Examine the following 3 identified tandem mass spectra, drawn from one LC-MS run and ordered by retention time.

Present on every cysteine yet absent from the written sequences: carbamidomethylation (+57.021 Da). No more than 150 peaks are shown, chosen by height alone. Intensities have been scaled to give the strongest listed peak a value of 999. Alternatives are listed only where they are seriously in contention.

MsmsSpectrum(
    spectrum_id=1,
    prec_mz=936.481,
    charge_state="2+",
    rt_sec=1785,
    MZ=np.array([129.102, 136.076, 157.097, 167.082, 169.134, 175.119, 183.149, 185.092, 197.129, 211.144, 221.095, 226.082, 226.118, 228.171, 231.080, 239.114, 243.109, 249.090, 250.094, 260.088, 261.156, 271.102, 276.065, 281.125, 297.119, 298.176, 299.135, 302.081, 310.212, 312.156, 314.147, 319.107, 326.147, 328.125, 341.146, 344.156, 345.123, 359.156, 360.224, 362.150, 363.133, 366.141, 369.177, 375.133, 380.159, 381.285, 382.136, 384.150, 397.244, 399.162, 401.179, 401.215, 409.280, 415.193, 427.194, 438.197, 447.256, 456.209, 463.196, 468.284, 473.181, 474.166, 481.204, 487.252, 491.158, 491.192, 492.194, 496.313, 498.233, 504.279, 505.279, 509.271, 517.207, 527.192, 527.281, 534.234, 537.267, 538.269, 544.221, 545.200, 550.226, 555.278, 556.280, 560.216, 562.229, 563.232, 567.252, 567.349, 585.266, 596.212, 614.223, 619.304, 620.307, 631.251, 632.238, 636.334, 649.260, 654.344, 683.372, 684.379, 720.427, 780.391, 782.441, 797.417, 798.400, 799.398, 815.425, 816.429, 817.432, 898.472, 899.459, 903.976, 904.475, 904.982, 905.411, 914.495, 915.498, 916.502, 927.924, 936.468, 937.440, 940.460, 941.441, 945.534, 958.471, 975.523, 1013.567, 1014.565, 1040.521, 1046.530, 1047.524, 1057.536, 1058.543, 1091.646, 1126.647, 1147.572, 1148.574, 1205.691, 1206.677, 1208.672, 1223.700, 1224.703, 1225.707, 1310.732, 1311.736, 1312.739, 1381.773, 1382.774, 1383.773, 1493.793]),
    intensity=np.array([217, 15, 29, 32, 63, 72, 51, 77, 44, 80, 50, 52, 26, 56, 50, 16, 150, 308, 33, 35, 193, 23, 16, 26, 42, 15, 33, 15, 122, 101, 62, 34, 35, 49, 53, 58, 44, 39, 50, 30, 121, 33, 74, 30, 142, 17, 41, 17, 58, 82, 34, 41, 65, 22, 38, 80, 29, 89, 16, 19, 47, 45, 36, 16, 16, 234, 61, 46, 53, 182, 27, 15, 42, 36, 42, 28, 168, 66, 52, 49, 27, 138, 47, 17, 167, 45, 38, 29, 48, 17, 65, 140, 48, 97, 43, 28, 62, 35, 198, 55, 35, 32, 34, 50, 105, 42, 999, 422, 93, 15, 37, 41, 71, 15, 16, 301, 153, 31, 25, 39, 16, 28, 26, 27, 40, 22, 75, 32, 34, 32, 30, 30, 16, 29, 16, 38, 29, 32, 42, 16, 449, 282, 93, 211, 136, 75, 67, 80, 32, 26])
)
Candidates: {"M[+15.9949]TNQASPLVVPVDGSVKN": "confident"}
Bonds covered: 14 of 17 | Taxon: Aliivibrio salmonicida
Peaks accounted for: 169.134 int. VP-CO, 183.149 int. PL-CO, 185.092 b2-CH4SO, 197.129 int. VP, 211.144 int. PL, 221.095 a2, 228.171 int. VK, 231.080 b2-H2O, 243.109 int. NQ, 249.090 b2, 250.094 b2 iso1, 260.088 int. DGS, 261.156 y2, 298.176 int. SPL, 299.135 b3-CH4SO, 310.212 int. PLV, 312.156 int. PVD, 314.147 int. NQA, 326.147 int. TNQ-H2O, 344.156 int. TNQ, 345.123 b3-H2O, 359.156 int. VDGS, 360.224 y3, 363.133 b3, 369.177 int. PVDG, 397.244 int. SPLV, 401.179 int. NQAS, 409.280 int. PLVV, 415.193 int. TNQA, 427.194 b4-CH4SO, 447.256 y4, 456.209 int. PVDGS, 463.196 a4, 473.181 b4-H2O, 474.166 b4-NH3, 487.252 y5-NH3, 491.192 b4, 492.194 b4 iso1, 498.233 b5-CH4SO, 504.279 y5, 505.279 y5 iso1, 534.234 a5, 544.221 b5-H2O, 545.200 b5-NH3, 555.278 int. PVDGSV, 556.280 int. PVDGSV iso1, 562.229 b5, 563.232 b5 iso1, 585.266 b6-CH4SO, 619.304 y6, 620.307 y6 iso1, 631.251 b6-H2O, 632.238 b6-NH3, 649.260 b6, 797.417 y8-H2O, 798.400 y8-NH3, 799.398 y8-NH3 iso1, 815.425 y8, 816.429 y8 iso1, 817.432 y8 iso2, 904.475 parent-CH4SO^2, 904.982 parent-CH4SO^2 iso1, 914.495 y9, 915.498 y9 iso1, 916.502 y9 iso2, 940.460 b9-H2O, 941.441 b9-NH3, 958.471 b9, 1013.567 y10, 1014.565 y10 iso1, 1057.536 b10, 1058.543 b10 iso1, 1126.647 y11, 1205.691 y12-H2O, 1206.677 y12-NH3, 1223.700 y12, 1224.703 y12 iso1, 1225.707 y12 iso2, 1310.732 y13, 1311.736 y13 iso1, 1312.739 y13 iso2, 1381.773 y14, 1382.774 y14 iso1, 1383.773 y14 iso2

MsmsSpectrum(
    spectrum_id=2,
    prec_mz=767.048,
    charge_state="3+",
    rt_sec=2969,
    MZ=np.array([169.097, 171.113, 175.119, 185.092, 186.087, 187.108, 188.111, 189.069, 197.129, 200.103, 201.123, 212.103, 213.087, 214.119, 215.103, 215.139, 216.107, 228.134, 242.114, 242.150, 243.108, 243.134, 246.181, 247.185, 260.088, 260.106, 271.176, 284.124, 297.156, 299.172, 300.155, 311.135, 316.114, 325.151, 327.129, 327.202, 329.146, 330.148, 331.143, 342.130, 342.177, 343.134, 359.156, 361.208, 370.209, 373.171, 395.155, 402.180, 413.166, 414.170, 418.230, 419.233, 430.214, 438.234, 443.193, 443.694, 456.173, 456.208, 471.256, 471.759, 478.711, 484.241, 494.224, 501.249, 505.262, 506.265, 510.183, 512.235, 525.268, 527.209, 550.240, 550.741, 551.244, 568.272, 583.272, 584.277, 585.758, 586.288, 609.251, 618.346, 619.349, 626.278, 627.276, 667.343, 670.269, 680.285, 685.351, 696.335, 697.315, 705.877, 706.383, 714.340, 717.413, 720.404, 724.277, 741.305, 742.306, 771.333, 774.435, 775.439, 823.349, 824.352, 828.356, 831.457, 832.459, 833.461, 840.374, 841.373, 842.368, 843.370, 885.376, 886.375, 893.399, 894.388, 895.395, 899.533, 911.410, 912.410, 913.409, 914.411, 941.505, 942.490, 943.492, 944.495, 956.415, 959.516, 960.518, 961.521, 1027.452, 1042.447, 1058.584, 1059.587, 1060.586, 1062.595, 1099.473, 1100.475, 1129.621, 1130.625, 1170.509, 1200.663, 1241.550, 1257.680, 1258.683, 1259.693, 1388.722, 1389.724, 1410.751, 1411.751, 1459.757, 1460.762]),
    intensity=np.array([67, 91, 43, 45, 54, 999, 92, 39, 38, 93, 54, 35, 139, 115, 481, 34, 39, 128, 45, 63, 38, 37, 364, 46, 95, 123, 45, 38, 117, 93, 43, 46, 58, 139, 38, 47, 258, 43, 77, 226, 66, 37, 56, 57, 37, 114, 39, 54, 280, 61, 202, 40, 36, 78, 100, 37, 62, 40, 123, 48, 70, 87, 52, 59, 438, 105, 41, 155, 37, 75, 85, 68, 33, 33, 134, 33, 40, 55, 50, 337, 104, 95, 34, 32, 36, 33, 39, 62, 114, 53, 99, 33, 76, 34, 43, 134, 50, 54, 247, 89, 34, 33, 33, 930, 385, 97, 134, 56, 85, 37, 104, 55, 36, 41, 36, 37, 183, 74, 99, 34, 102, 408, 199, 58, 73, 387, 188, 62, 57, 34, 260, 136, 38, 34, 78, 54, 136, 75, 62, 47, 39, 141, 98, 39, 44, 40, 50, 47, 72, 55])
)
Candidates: {"DVNPDEAVAMGAAVQGGVLSGDVK": "confident"}
Bonds covered: 19 of 23 | Taxon: Aliivibrio salmonicida
Peaks accounted for: 171.113 int. AV, 185.092 int. PD-CO, 186.087 int. QG, 187.108 a2, 188.111 a2 iso1, 189.069 int. MG, 200.103 int. GAA, 201.123 int. LS, 212.103 int. NP, 213.087 int. PD, 214.119 int. VN, 215.103 b2, 216.107 b2 iso1, 228.134 int. VQ, 242.150 int. AVA, 243.108 int. QGG, 246.181 y2, 247.185 y2 iso1, 260.088 int. SGD, 260.106 int. AMG, 299.172 int. AVQ, 300.155 int. EAV, 311.135 b3-H2O, 316.114 int. DEA, 327.129 int. NPD, 327.202 int. GGVL, 329.146 b3, 330.148 b3 iso1, 331.143 int. AMGA, 342.130 int. PDE, 342.177 int. VQGG, 343.134 int. PDE iso1, 359.156 int. SGDV, 361.208 y3, 370.209 int. AAVQ, 373.171 int. LSGD, 413.166 int. PDEA, 414.170 int. PDEA iso1, 418.230 y4, 419.233 y4 iso1, 456.173 int. NPDE, 471.256 y10-H2O^2, 471.759 y10-H2O^2 iso1, 505.262 y5, 506.265 y5 iso1, 512.235 int. PDEAV, 583.272 int. PDEAVA, 584.277 int. PDEAVA iso1, 618.346 y6, 619.349 y6 iso1, 670.269 b6, 717.413 y7, 724.277 b7-NH3, 741.305 b7, 742.306 b7 iso1, 774.435 y8, 775.439 y8 iso1, 823.349 b8-NH3, 824.352 b8-NH3 iso1, 831.457 y9, 832.459 y9 iso1, 833.461 y9 iso2, 840.374 b8, 841.373 b8 iso1, 893.399 b9-H2O, 894.388 b9-NH3, 895.395 b9-NH3 iso1, 911.410 b9, 912.410 b9 iso1, 941.505 y10-H2O, 942.490 y10-NH3, 943.492 y10-NH3 iso1, 944.495 y10-NH3 iso2, 959.516 y10, 960.518 y10 iso1, 961.521 y10 iso2, 1042.447 b10, 1058.584 y11, 1059.587 y11 iso1, 1060.586 y11 iso2, 1099.473 b11, 1100.475 b11 iso1, 1129.621 y12, 1130.625 y12 iso1, 1170.509 b12, 1200.663 y13, 1241.550 b13, 1257.680 y14, 1258.683 y14 iso1, 1259.693 y14 iso2, 1388.722 y15, 1389.724 y15 iso1, 1459.757 y16, 1460.762 y16 iso1

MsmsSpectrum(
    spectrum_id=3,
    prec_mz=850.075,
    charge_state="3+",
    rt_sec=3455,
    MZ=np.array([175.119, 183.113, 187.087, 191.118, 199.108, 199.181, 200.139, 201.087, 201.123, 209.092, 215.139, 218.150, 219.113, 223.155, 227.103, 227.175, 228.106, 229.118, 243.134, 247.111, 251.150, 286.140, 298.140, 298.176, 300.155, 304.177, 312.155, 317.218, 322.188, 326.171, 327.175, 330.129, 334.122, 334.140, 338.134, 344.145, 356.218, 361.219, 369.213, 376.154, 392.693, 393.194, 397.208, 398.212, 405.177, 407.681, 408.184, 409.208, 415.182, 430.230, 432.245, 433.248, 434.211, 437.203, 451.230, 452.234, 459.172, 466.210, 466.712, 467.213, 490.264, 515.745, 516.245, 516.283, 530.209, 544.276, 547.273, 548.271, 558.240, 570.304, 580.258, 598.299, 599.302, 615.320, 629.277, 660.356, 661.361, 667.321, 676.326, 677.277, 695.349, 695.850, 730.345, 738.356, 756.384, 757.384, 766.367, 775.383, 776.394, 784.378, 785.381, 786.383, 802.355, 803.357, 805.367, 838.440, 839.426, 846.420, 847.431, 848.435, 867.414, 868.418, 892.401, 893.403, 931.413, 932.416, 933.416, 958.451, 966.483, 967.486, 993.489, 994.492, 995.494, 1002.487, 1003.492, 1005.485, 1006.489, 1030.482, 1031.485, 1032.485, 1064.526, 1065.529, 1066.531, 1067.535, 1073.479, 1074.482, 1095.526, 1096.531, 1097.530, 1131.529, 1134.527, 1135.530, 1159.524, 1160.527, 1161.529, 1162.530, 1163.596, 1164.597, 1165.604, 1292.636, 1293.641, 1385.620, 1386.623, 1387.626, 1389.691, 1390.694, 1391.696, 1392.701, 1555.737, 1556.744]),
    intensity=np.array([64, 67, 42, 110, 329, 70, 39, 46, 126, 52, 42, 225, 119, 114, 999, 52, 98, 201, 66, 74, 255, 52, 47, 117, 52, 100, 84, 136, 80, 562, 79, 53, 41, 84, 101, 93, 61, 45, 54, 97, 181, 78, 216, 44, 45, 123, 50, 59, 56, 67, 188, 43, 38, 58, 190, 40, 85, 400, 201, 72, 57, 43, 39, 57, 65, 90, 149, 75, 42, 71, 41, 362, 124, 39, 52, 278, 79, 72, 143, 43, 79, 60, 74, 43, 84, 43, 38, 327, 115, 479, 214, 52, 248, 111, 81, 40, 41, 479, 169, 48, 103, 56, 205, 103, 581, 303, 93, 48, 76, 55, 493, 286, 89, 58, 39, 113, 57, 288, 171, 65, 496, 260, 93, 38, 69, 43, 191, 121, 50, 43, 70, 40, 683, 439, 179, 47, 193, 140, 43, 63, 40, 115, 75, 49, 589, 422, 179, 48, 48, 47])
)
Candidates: {"HLAEFWM[+15.9949]VEPEVAFADLDDVAK": "confident"}
Bonds covered: 19 of 21 | Taxon: Aliivibrio salmonicida
Peaks accounted for: 191.118 int. AF-CO, 199.108 int. EP-CO, 200.139 y2-H2O, 201.087 int. AE, 201.123 y2-NH3, 209.092 int. EP-H2O, 218.150 y2, 219.113 int. AF, 223.155 a2, 227.103 int. EP, 228.106 int. EP iso1, 229.118 int. VE, 247.111 int. M[+15.9949]V, 251.150 b2, 286.140 int. DVA, 304.177 b3-H2O, 317.218 y3, 322.188 b3, 326.171 int. VEP, 327.175 int. VEP iso1, 330.129 int. DDV, 334.122 int. WM[+15.9949], 334.140 int. FAD, 344.145 int. DLD, 376.154 int. M[+15.9949]VE, 392.693 b6^2, 393.194 b6^2 iso1, 397.208 int. PEVA, 398.212 int. PEVA iso1, 405.177 int. AFAD, 432.245 y4, 433.248 y4 iso1, 451.230 b4, 452.234 b4 iso1, 459.172 int. DLDD, 466.210 b7^2, 466.712 b7^2 iso1, 467.213 b7^2 iso2, 515.745 b8^2, 516.245 b8^2 iso1, 547.273 y5, 548.271 y5 iso1, 570.304 a5, 580.258 int. FWM[+15.9949]V, 598.299 b5, 599.302 b5 iso1, 660.356 y6, 661.361 y6 iso1, 695.349 y13^2, 695.850 y13^2 iso1, 756.384 a6, 757.384 a6 iso1, 766.367 b6-H2O, 775.383 y7, 784.378 b6, 785.381 b6 iso1, 786.383 b6 iso2, 846.420 y8, 847.431 y8 iso1, 848.435 y8 iso2, 867.414 b7-CH4SO, 868.418 b7-CH4SO iso1, 931.413 b7, 932.416 b7 iso1, 933.416 b7 iso2, 966.483 b8-CH4SO, 967.486 b8-CH4SO iso1, 993.489 y9, 994.492 y9 iso1, 995.494 y9 iso2, 1002.487 a8, 1003.492 a8 iso1, 1030.482 b8, 1031.485 b8 iso1, 1032.485 b8 iso2, 1064.526 y10, 1065.529 y10 iso1, 1066.531 y10 iso2, 1067.535 y10 iso3, 1095.526 b9-CH4SO, 1096.531 b9-CH4SO iso1, 1097.530 b9-CH4SO iso2, 1131.529 a9, 1159.524 b9, 1160.527 b9 iso1, 1161.529 b9 iso2, 1162.530 b9 iso3, 1163.596 y11, 1164.597 y11 iso1, 1165.604 y11 iso2, 1292.636 y12, 1293.641 y12 iso1, 1385.620 b11, 1386.623 b11 iso1, 1387.626 b11 iso2, 1389.691 y13, 1390.694 y13 iso1, 1391.696 y13 iso2, 1392.701 y13 iso3, 1555.737 b13, 1556.744 b13 iso1
Apparently also in the isolation window: VAEDLGIPVDLM[+15.9949]M[+15.9949]DNLVFNPDAK [z=3] - 300.155 b3, 415.182 b4, 430.230 y4, 544.276 y5

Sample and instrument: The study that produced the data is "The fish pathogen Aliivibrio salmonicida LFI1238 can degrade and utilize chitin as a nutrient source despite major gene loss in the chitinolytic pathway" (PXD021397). Sample: Aliivibrio salmonicida LFI1238. The sample: strain: LFI1238; medium: minimal medium with 1% beta-chitin as sole carbon source; time: mid-exponential phase. The proteins had been digested by trypsin. Peptides were fragmented with HCD and the spectra were recorded on Q Exactive.